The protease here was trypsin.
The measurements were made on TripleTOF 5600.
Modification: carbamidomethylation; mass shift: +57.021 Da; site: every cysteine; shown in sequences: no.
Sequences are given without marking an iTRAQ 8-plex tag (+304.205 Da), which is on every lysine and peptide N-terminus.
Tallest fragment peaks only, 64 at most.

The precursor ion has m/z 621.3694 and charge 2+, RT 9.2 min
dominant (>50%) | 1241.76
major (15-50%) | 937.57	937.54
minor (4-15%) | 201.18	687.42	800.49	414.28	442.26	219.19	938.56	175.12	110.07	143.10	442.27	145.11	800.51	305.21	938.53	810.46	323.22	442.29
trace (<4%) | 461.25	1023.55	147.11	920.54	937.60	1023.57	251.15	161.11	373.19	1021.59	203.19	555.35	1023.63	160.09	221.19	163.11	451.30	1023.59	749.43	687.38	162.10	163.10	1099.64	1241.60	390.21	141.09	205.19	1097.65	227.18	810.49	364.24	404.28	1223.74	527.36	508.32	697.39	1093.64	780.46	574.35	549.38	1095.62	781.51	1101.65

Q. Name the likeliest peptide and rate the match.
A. HILIATGGR [0.99]

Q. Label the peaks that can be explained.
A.
p 1241.76
y7 687.42
y8 800.49
a1 414.28
y1 175.12
Imm-H 110.07
b1 442.27
cleaved tag 305.21
y5 461.25
y4-NH3 373.19
b2 555.35
y4 390.21
a2 527.36
b4 781.51

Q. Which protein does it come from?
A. Glutathione reductase (Ahy_A05g021745, A0A445CYF4), residues 168 to 176 (other genes whose proteins hold it: 1).

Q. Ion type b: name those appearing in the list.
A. b1, b2 and b4.

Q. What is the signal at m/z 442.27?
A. m/z 442.27 corresponds to b1, i.e. the first residue (H), charge 1+.